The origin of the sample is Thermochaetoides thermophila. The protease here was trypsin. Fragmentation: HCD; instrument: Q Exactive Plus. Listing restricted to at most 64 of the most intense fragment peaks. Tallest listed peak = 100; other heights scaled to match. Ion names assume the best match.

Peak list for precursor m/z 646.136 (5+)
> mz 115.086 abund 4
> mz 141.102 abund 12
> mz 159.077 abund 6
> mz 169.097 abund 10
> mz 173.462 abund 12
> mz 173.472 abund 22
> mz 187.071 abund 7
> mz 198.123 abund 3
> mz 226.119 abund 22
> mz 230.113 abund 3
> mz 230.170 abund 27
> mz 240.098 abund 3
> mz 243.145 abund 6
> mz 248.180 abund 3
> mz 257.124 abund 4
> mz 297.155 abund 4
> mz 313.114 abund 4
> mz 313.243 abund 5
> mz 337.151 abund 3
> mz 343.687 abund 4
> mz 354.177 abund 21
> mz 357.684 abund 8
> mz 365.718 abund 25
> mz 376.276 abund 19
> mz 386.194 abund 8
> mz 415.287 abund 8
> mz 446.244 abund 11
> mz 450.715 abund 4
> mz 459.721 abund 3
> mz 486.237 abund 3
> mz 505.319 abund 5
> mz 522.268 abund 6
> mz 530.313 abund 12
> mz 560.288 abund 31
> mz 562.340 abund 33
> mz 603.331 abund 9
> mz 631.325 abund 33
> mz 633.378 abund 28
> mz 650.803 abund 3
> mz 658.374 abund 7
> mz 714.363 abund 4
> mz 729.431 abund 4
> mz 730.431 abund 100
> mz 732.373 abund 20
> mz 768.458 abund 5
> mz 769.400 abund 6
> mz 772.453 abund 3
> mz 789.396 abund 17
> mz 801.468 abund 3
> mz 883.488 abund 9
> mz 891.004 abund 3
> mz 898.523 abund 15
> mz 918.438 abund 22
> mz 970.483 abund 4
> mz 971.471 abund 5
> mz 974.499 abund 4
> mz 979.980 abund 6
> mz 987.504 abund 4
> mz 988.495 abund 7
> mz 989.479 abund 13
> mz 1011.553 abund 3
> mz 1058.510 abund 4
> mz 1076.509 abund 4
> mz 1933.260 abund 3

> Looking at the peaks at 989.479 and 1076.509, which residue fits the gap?
The observed gap, 87.030, agrees with the residue mass of serine (S), 87.032.

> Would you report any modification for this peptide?
Yep: a TMT 6/10/11-plex tag on the N-terminus, a TMT 6/10/11-plex tag on K15 and a TMT 6/10/11-plex tag on K25.

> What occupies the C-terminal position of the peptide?
K, that is, lysine.

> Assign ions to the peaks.
376.276  y1
505.319  y2
562.340  y3
633.378  y4
730.431  y5
365.718  y5^2+
801.468  y6
898.523  y7
891.004  y13^2+
446.244  b2
560.288  b3
631.325  b4
732.373  b5
789.396  b6
918.438  b7
989.479  b8
1076.509  b9
988.495  b15^2+
714.363  b5-H2O
971.471  b8-H2O
979.980  b15-NH3^2+
603.331  a4
141.102  int(PA-CO)
159.077  int(TG)
169.097  int(PA)
187.071  int(GE)
198.123  int(PQ-CO)
226.119  int(PQ)
230.113  int(ATG)
257.124  int(QQ)
297.155  int(QPA)
354.177  int(PQQ)
415.287  int(GK(tmt))
522.268  int(PQQPA)
530.313  int(DGK(tmt))
658.374  int(QDGK(tmt))
230.170  intact tag

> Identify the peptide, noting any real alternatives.
(tmt)-SENATGEASNQQDGK(tmt)PQQPAPAGEK(tmt)
Match probability: 99%
Runners-up: -